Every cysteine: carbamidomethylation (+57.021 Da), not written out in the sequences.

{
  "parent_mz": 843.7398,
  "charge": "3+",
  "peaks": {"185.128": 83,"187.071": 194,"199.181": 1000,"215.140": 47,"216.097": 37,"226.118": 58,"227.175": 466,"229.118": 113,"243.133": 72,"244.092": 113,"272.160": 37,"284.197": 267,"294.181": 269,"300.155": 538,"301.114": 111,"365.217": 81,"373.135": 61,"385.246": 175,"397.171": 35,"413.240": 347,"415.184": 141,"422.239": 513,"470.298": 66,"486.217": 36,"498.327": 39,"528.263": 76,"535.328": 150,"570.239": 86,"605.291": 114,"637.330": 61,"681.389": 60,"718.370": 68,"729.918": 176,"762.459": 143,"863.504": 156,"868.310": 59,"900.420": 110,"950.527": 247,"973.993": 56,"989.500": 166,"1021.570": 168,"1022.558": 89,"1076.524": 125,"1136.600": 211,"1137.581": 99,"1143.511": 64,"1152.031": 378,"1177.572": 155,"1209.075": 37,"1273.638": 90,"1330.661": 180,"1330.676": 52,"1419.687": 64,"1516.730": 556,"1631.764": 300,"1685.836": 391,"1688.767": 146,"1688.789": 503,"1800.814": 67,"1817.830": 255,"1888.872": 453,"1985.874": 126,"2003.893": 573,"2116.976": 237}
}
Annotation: y2 at 294.181; y3 at 365.217; y4 at 422.239; y5 at 535.328; y8 at 762.459; y9 at 863.504; y10 at 950.527; y11 at 1021.570; y12 at 1136.600; y13^2 at 637.330; y14 at 1330.676; y16 at 1516.730; y17 at 1631.764; y18 at 1688.789; y19 at 1817.830; y20 at 1888.872; y21 at 2003.893; y22 at 2116.976; y24^2 at 1152.031; b2 at 227.175; b3 at 284.197; b4 at 413.240; y19-NH3 at 1800.814; y19-H2O^2 at 900.420; y21-H2O at 1985.874; y24-NH3^2 at 1143.511; a2 at 199.181; a4 at 385.246; GE internal at 187.071; EL-CO internal at 215.140; TGG internal at 216.097; LD internal at 229.118; EL internal at 243.133; GEG internal at 244.092; LGE internal at 300.155; DAEG internal at 373.135; GELD internal at 415.184
Match: ILGELDAEGN(deam)GEGHDASTGGLIGAFK
Assignment confidence: very strong
Alternatives: none found
PTMs: deamidation on N10
Molecular formula: C108H169N29O41
Calculated monoisotopic mass: 2528.2031 Da
Mass error: -2.2 ppm
Intensity explained: 77%
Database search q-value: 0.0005
Residues the ladder does not order: G11-E12, G19-L21, F25-K26

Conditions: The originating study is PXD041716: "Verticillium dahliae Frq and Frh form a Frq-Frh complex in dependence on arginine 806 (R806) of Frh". Sample from Verticillium dahliae JR2. Sample conditions: strain: JR2; material: mycelium; medium: simulated xylem medium; time: 2 days; extract: GFP pull-down eluate. Proteolysis: trypsin. Data were collected on Q Exactive HF. Where isotope peaks gave a fragment's charge, it was converted to its singly charged m/z.